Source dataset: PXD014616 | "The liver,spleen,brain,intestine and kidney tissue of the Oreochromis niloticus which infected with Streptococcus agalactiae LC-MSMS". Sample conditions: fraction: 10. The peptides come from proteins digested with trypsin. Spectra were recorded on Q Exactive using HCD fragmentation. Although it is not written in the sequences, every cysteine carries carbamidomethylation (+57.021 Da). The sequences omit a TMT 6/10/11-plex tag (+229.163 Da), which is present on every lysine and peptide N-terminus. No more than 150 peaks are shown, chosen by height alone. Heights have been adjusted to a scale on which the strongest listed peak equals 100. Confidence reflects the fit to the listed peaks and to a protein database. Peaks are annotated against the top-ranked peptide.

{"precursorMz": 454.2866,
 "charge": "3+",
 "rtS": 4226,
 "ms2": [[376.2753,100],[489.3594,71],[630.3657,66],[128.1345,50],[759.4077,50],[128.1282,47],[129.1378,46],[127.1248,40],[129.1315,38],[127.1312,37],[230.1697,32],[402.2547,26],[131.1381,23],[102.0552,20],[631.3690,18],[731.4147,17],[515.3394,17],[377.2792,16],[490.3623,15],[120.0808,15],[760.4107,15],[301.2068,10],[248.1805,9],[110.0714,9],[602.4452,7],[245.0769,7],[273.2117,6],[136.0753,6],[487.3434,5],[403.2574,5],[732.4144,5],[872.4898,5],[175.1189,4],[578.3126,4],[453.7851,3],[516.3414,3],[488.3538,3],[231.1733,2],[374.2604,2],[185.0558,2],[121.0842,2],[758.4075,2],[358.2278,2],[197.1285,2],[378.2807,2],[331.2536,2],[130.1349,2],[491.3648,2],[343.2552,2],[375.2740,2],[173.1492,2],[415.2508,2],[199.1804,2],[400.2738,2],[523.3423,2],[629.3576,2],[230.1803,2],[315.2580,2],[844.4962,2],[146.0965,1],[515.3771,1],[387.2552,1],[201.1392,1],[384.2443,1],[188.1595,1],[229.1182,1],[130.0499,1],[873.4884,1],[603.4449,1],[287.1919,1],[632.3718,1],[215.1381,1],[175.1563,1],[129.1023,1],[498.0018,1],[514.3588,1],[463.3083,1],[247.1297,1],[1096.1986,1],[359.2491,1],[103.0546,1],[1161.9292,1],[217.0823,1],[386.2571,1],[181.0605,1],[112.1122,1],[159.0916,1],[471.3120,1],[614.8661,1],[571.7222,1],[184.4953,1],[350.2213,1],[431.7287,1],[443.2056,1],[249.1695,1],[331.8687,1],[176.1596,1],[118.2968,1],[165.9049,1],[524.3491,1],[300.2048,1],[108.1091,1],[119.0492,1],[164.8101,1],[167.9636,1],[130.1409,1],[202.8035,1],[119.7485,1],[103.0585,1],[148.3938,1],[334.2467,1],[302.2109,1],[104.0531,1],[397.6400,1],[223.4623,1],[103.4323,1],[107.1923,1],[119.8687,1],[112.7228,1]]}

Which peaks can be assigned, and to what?
376.2753  y1
489.3594  y2
602.4452  y3
301.2068  b1
402.2547  b2
515.3394  b3
630.3657  b4
759.4077  b5
872.4898  b6
359.2491  y1-17
415.2508  y5-17(2+)
384.2443  b2-18
273.2117  a1
374.2604  a2
487.3434  a3
731.4147  a5
844.4962  a6
197.1285  internal TL-18
215.1381  internal TL
217.0823  internal DE-28
229.1182  internal LD
245.0769  internal DE
102.0552  immonium E
230.1697  intact tag
127.1248  tag reporter
127.1312  tag reporter
128.1282  tag reporter
128.1345  tag reporter
129.1315  tag reporter
129.1378  tag reporter
130.1349  tag reporter
130.1409  tag reporter
131.1381  tag reporter
103.0585  immonium E+i
231.1733  intact tag+i
302.2109  b1+i
377.2792  y1+i
378.2807  y1+2i
403.2574  b2+i
490.3623  y2+i
491.3648  y2+2i
516.3414  b3+i
603.4449  y3+i
631.3690  b4+i
632.3718  b4+2i
732.4144  a5+i
760.4107  b5+i
873.4884  b6+i

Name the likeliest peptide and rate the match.
* ATLDELLK (confidence 0.99)

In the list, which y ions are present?
y1, y2 and y3.

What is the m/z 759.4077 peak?
At m/z 759.4077: b5, corresponding to the first 5 residues (ATLDE), charge 1+.

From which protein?
Desmoplakin a (DSP, I3JTG4), residues 1837 to 1844.